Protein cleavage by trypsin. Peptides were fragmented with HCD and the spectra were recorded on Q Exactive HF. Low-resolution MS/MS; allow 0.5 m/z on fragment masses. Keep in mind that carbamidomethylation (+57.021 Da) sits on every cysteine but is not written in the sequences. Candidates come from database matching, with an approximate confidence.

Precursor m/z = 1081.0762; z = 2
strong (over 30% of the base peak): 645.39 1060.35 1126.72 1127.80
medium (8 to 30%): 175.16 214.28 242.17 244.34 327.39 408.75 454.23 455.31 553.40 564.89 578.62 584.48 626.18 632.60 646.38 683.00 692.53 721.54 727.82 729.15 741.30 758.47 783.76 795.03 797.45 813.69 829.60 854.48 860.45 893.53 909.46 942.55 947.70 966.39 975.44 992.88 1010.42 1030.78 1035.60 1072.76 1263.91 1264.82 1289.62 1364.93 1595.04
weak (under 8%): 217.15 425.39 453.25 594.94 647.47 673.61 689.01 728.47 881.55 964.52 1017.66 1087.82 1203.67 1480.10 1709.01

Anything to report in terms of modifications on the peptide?
Affirmative: carbamylation on the N-terminus.

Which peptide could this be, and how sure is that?
(+43.01)-VAIQLNDTHPSLAIPELMR, 85%

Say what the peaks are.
[(175.16, "y1"), (214.28, "b2"), (327.39, "b3"), (455.31, "b4"), (632.60, "y11²⁺"), (645.39, "y5"), (646.38, "y5+i"), (683.00, "y12²⁺"), (758.47, "y6"), (797.45, "b7"), (829.60, "y7"), (881.55, "b8-NH3"), (942.55, "y8"), (1010.42, "y18²⁺"), (1017.66, "b9-H2O"), (1035.60, "b9"), (1126.72, "y10"), (1127.80, "y10+i"), (1263.91, "y11"), (1364.93, "y12")]

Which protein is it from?
Glycogen phosphorylase, muscle form (PYGM, P11217), residues 334 to 352; it is shared, with other genes numbering 1.

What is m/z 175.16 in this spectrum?
The peak at m/z 175.16 comes from y1, that is, the last residue (R), charge 1+.

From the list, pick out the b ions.
b2, b3, b4, b7 and b9.

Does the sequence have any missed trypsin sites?
Zero.